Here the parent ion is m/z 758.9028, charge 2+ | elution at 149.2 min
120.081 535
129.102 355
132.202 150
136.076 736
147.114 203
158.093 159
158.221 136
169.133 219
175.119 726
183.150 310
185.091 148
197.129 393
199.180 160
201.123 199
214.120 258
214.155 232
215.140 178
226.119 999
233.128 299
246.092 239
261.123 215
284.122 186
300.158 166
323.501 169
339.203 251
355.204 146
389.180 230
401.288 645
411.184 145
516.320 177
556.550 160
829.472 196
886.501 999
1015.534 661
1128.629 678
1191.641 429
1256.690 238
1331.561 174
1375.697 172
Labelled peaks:
175.119	y1
401.288	y3
516.320	y4
829.472	y7
886.501	y8
1015.534	y9
1128.629	y10
1256.690	y11
261.123	b2
389.180	b3
158.093	y1-NH3
233.128	a2
226.119	int PQ
300.158	int LEG
339.203	int PQL
136.076	imm Y
Candidate peptides:
- YPQLEGALEDIIR (secure)
Modifications: none; Theoretical neutral mass: 1515.7933 Da; Precursor error: -1.5 ppm; Explained intensity: 58%; Cleavages seen: 8 of 12; Protein's organism: Proteus mirabilis; Measured neutral mass: 1515.791 Da; Order not fixed by the main ion series: Y1-P2, A7-E9

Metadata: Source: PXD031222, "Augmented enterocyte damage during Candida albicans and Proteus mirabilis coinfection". Organisms in this study: Candida albicans and Proteus mirabilis HI4320. Recorded for this sample: strain: HI4320; medium: KBM cell culture medium; treatment: none (unconditioned medium); time: 5 h. The protease here was trypsin. These spectra were measured on Q Exactive HF.